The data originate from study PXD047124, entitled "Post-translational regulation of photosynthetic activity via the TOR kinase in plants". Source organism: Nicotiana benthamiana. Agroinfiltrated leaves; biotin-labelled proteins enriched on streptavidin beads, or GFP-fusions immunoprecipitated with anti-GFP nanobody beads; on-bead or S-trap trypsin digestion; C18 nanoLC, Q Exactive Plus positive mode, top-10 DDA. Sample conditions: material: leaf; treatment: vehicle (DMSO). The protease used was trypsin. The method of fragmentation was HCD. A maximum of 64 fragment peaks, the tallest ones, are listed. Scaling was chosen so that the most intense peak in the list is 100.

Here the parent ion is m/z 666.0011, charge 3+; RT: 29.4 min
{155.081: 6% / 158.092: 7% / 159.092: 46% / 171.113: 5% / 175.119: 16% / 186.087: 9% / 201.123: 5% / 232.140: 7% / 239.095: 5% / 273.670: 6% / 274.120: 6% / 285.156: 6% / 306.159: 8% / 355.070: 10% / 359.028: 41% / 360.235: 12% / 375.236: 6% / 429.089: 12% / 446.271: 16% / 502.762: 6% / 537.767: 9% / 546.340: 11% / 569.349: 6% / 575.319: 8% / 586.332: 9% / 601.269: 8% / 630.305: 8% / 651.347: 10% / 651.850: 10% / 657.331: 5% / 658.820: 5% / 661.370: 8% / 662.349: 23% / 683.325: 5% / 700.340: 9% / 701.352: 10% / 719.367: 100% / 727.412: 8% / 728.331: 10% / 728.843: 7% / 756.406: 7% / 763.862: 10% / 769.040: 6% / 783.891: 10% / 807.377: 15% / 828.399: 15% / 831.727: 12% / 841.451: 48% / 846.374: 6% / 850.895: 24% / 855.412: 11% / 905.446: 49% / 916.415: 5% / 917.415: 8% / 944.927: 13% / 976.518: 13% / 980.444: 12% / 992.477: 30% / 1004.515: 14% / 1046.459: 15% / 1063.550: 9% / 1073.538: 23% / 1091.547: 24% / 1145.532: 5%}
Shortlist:
* ALRLDTGNYSWGSEAVTR (0.99)
PTMs: none | Formula: C86H134N26O29 | Error: +0.2 ppm | Intensity explained: 56% | Precursor neutral mass: 1994.981 Da
What each peak is:
158.092	y1-NH3+
159.092	immonium W
171.113	AV internal
175.119	y1+
201.123	VT internal
274.120	SW internal
375.236	y3+
446.271	y4+
502.762	b9++
537.767	b10-NH3++
575.319	y5+
630.305	b11-H2O++
658.820	b12-H2O++
662.349	y6+
701.352	y7-H2O+
719.367	y7+
727.412	b7+
841.451	b8+
905.446	y8+
976.518	a9+
992.477	y9+
1004.515	b9+
1063.550	a10+
1073.538	b10-H2O+
1091.547	b10+